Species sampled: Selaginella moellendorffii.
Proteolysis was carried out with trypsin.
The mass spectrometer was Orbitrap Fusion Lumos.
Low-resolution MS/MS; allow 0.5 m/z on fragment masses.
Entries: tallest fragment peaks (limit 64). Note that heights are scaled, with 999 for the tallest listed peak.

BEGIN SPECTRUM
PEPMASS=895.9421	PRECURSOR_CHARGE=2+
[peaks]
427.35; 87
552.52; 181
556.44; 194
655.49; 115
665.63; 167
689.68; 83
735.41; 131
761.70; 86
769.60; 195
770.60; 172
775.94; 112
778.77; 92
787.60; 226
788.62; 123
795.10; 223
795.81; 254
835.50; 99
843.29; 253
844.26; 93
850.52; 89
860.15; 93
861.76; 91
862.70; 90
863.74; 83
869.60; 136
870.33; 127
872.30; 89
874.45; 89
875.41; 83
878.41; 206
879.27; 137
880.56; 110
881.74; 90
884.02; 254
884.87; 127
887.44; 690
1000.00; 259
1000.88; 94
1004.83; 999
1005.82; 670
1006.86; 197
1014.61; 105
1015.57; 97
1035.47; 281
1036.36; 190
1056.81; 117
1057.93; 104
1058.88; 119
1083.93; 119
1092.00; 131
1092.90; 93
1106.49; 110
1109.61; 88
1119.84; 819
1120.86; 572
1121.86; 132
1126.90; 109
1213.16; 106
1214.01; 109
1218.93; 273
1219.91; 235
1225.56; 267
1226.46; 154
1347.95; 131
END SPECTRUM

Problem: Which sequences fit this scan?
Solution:
* QSLDEVDPELLETFR	firm

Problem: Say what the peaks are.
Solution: 552.52 (y4+); 665.63 (y5+); 778.77 (y6+); 1004.83 (y8+); 1119.84 (y9+); 1218.93 (y10+); 1347.95 (y11+); 787.60 (b7+); 1126.90 (b10+); 761.70 (y6-NH3+); 427.35 (b4-NH3+); 556.44 (b5-NH3+); 655.49 (b6-NH3+); 769.60 (b7-H2O+); 887.44 (prec-H2O++); 788.62 (b7+ 13C); 1005.82 (y8+ 13C); 1120.86 (y9+ 13C); 1219.91 (y10+ 13C)